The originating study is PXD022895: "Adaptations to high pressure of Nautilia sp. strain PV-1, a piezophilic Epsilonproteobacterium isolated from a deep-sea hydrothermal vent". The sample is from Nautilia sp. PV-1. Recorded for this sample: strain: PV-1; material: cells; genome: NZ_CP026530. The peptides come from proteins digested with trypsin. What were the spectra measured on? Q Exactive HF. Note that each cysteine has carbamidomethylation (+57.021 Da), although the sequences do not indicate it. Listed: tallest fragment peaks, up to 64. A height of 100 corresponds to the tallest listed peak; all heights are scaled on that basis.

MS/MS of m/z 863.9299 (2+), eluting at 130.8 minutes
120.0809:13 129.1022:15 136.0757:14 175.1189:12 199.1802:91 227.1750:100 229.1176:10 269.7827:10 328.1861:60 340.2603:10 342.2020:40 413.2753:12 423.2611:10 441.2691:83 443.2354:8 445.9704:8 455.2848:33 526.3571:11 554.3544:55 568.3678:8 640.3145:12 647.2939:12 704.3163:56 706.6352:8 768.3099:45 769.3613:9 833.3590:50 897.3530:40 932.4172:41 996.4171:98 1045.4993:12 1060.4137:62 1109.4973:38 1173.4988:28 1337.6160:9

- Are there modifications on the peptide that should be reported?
  Yes. Modification(s): oxidation on M11 and oxidation on M14.

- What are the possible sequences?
  LIVDLLYEGGM[Oxidation]ANM[Oxidation]R
Est. probability: 98%

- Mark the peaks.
  Imm-Y: 136.0757
y1: 175.1189
a2: 199.1802
b2: 227.1750
internal DL: 229.1176
internal IVD: 328.1861
internal DLL: 342.2020
a4: 413.2753
b4-H2O: 423.2611
b4: 441.2691
y4-CH4SO: 443.2354
a5: 526.3571
b5: 554.3544
y6-CH4SO: 647.2939
y7-CH4SO: 704.3163
y7: 768.3099
y8-CH4SO: 833.3590
y8: 897.3530
y9-CH4SO: 996.4171
y9: 1060.4137
y10-CH4SO: 1109.4973
y10: 1173.4988
y12-CH4SO: 1337.6160

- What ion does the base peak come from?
  The ion b2 gives the peak at m/z 227.1750; it corresponds to the first 2 residues (LI), charge 1+.

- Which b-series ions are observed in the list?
  b2, b4 and b5.

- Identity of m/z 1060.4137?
  At m/z 1060.4137: y9, corresponding to the last 9 residues (YEGGMANMR), charge 1+.